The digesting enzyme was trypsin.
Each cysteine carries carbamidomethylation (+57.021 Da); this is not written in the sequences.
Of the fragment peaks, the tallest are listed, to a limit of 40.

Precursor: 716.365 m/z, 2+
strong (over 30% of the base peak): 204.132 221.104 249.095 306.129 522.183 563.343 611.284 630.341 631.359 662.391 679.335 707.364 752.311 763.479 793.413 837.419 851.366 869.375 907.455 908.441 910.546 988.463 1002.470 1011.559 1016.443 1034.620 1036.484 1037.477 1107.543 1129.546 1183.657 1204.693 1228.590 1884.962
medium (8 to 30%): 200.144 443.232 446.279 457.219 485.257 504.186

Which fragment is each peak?
y2 (204.132); y7 (763.479); y8 (910.546); y11 (1183.657); b2 (249.095); b8 (869.375); b9 (1016.443); b10 (1129.546); b11 (1228.590); b5-H2O (504.186); b7-H2O (752.311); b8-H2O (851.366); a2 (221.104); p-H2O++ (707.364)

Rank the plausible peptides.
(pyro)-QHGDTFTVFLVGK
Probability: 0.99

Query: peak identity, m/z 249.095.
mz=249.095; ion=b2; description=the first 2 residues (QH), charge 1+